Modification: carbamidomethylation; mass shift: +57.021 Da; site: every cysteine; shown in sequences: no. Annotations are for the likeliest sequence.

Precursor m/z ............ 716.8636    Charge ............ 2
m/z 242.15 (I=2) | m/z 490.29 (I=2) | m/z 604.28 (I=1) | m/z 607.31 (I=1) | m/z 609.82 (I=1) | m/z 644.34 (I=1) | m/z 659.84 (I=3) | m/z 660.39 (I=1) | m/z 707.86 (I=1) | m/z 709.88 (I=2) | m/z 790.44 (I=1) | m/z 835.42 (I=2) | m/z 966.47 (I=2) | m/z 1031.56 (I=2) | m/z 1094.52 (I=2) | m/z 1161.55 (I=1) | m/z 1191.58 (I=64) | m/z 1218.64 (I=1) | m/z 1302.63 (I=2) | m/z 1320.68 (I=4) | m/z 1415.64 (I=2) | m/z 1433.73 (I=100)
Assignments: 242.15 = b2, 490.29 = y3, 707.86 = prec-18^2+, 835.42 = y6, 966.47 = y7, 1094.52 = y8, 1191.58 = y9, 1302.63 = y10-17
Ranking:
#1 IQPQMDMVEK(hib)K (75%)
#2 IQPQMDMVEKK(hib) (10%)
Observed mass: 1431.713 Da

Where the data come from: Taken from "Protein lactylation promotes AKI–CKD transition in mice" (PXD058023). Material from Mus musculus was analysed. Recorded for this sample: material: kidney. The digest was prepared with trypsin. MS instrument: timsTOF Pro. These are deconvoluted peaks, so an ion of higher charge, the precursor included, can appear at its 1+ m/z.